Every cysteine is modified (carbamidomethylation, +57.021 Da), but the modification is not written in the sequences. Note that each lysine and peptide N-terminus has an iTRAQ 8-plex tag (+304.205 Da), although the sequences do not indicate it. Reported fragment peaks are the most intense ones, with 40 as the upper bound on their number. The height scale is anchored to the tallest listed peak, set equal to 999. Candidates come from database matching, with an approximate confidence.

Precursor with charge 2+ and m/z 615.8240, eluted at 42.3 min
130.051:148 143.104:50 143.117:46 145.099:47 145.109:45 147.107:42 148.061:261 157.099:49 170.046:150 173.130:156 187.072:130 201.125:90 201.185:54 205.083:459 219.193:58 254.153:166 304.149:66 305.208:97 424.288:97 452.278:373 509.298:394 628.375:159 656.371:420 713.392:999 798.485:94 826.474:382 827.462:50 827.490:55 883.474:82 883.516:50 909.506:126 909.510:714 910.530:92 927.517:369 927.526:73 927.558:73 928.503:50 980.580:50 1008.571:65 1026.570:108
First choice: FGFGLTVGE 0.99
Mods: only the fixed ones
Precursor mass error: -21.5 ppm
Matched intensity: 73%
Protein's organism: Arachis hypogaea
Observed mass: 1229.633 Da
Peaks accounted for:
130.051 148 y1-H2O
143.104 50 unknown
143.117 46 unknown
145.099 47 unknown
145.109 45 unknown
147.107 42 unknown
148.061 261 y1
157.099 49 VG internal
170.046 150 unknown
173.130 156 TV-CO internal
187.072 130 y2-H2O
201.125 90 TV internal
201.185 54 unknown
205.083 459 y2
219.193 58 unknown
254.153 166 unknown
304.149 66 y3
305.208 97 unknown
424.288 97 a1
452.278 373 b1
509.298 394 b2
628.375 159 a3
656.371 420 b3
713.392 999 b4
798.485 94 a5
826.474 382 b5
827.462 50 unknown
827.490 55 unknown
883.474 82 unknown
883.516 50 unknown
909.506 126 unknown
909.510 714 b6-H2O
910.530 92 unknown
927.517 369 unknown
927.526 73 b6
927.558 73 unknown
928.503 50 unknown
980.580 50 unknown
1008.571 65 b7-H2O
1026.570 108 unknown

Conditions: Sample source (organism): Arachis hypogaea. Proteolysis was carried out with trypsin. The spectra were recorded on TripleTOF 5600.